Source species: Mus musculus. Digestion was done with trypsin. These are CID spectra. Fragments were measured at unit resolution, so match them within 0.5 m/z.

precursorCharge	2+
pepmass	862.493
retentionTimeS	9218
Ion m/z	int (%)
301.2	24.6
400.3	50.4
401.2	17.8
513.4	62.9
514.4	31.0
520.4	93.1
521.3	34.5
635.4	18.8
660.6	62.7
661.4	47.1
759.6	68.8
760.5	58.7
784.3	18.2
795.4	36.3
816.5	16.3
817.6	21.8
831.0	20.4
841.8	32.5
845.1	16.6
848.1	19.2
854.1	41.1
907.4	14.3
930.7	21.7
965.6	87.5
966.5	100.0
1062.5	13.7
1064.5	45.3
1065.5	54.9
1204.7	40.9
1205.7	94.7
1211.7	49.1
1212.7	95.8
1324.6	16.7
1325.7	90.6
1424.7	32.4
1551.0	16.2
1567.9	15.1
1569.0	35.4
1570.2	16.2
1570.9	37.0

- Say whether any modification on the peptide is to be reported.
  Yes, the peptide bears a TMT 6/10/11-plex tag on the N-terminus, carbamidomethylation on C8 and a TMT 6/10/11-plex tag on K12.

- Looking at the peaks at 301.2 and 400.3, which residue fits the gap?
  The step is 99.1; valine (V) has residue mass 99.1 and matches it.

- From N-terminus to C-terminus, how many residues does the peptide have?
  Length: 12 residues.

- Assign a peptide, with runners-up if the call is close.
  (tmt)-AVLFVGLC(cam)DSGK(tmt)
ID confidence: 0.99

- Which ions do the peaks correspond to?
  301.2,b1
400.3,b2
401.2,b2 isotope
513.4,b3
520.4,y3
521.3,y3 isotope
635.4,y4
660.6,b4
759.6,b5
795.4,y5
816.5,b6
965.6,y7
1064.5,y8
1204.7,b9
1211.7,y9
1324.6,y10